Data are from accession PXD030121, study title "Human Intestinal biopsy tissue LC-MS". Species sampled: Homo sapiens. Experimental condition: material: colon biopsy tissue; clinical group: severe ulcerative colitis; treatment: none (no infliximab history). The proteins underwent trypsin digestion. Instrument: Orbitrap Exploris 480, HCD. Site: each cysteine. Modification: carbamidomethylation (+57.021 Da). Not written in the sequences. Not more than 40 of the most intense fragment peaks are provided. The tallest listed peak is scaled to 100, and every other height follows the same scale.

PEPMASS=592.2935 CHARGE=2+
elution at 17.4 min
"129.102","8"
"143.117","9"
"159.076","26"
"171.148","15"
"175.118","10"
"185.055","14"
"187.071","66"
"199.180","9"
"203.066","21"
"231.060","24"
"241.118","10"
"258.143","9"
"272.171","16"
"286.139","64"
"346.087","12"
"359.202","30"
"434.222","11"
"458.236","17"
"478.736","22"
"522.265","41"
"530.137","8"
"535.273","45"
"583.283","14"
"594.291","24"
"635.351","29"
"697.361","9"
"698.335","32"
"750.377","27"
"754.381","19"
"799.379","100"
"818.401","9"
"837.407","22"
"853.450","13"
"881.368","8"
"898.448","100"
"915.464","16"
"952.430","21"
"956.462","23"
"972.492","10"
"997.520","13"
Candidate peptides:
1. DAVVTYTAESK, probability 99%
Monoisotopic mass: 1182.5768 Da
Precursor mass error: -3.7 ppm
Explained intensity: 50%
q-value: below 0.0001
Source protein: Solute carrier family 12 member 2 (SLC12A2, P55011)
Taxon: Homo sapiens
Fragment ions:
"129.102","8" (y1-H2O)
"143.117","9" (unknown)
"159.076","26" (a2)
"171.148","15" (unknown)
"175.118","10" (unknown)
"185.055","14" (unknown)
"187.071","66" (b2)
"199.180","9" (unknown)
"203.066","21" (unknown)
"231.060","24" (unknown)
"241.118","10" (unknown)
"258.143","9" (a3)
"272.171","16" (unknown)
"286.139","64" (b3)
"346.087","12" (unknown)
"359.202","30" (unknown)
"434.222","11" (y4)
"458.236","17" (unknown)
"478.736","22" (unknown)
"522.265","41" (unknown)
"530.137","8" (unknown)
"535.273","45" (y5)
"583.283","14" (parent-H2O++)
"594.291","24" (unknown)
"635.351","29" (unknown)
"697.361","9" (unknown)
"698.335","32" (y6)
"750.377","27" (unknown)
"754.381","19" (unknown)
"799.379","100" (y7)
"818.401","9" (unknown)
"837.407","22" (unknown)
"853.450","13" (unknown)
"881.368","8" (unknown)
"898.448","100" (y8)
"915.464","16" (unknown)
"952.430","21" (unknown)
"956.462","23" (unknown)
"972.492","10" (unknown)
"997.520","13" (y9)